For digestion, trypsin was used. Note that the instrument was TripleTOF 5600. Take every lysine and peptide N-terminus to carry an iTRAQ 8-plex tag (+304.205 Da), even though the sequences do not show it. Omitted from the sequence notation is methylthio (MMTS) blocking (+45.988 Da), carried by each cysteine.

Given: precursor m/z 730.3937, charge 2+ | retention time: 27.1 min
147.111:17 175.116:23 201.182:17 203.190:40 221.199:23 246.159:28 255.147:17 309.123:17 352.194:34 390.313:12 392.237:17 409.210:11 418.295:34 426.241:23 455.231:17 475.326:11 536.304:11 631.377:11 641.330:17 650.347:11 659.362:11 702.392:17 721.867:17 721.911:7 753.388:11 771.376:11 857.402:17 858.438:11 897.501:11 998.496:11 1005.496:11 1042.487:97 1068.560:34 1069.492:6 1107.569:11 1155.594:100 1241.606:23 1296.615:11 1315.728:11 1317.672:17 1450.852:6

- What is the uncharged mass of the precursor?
  From (m/z − 1.00728) × 2 we get 1458.773 Da.

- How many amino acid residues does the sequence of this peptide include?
  11 residues in total.

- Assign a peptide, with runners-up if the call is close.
  LGQSESQGPPR
Match probability: 99%

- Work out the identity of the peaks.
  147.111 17 unknown
175.116 23 y1
201.182 17 unknown
203.190 40 unknown
221.199 23 unknown
246.159 28 unknown
255.147 17 y2-NH3
309.123 17 unknown
352.194 34 y3-NH3
390.313 12 unknown
392.237 17 unknown
409.210 11 y4-NH3
418.295 34 b1
426.241 23 y4
455.231 17 unknown
475.326 11 b2
536.304 11 unknown
631.377 11 unknown
641.330 17 y6
650.347 11 unknown
659.362 11 unknown
702.392 17 unknown
721.867 17 precursor-NH3²⁺
721.911 7 unknown
753.388 11 unknown
771.376 11 unknown
857.402 17 y8
858.438 11 unknown
897.501 11 unknown
998.496 11 unknown
1005.496 11 unknown
1042.487 97 y10
1068.560 34 unknown
1069.492 6 unknown
1107.569 11 unknown
1155.594 100 unknown
1241.606 23 unknown
1296.615 11 unknown
1315.728 11 unknown
1317.672 17 unknown
1450.852 6 unknown

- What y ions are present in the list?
  y1, y4, y6, y8 and y10.